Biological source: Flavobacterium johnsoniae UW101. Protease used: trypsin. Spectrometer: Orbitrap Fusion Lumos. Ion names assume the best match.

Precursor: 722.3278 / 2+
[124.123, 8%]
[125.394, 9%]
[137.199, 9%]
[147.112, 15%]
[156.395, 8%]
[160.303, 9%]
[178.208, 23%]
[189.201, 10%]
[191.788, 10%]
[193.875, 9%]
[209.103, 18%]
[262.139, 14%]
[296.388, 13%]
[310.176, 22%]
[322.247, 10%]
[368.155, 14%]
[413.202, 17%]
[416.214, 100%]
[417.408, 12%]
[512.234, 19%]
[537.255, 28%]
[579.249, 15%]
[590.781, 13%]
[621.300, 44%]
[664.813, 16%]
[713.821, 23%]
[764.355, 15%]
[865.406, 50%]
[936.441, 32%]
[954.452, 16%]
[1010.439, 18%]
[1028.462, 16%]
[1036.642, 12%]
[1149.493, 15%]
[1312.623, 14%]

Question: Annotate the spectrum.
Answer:
ion	m/z
y4	416.214
y8	865.406
y12^2	621.300
y9	936.441
y10^2	537.255
parent-17^2	713.821
internal AH	209.103
b10-18	1010.439
y13^2	664.813
y7	764.355
b6	579.249
y1	147.112
y2	262.139

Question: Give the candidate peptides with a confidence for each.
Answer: DSPAHATNSFPGDK, 99%

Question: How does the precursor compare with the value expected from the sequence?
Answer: Calculated m/z: 722.3286; error: -1.1 ppm.

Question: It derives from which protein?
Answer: Candidate beta-glycosidase Glycoside hydrolase family 3 (Fjoh_0775, A5FLV3), residues 581 to 594.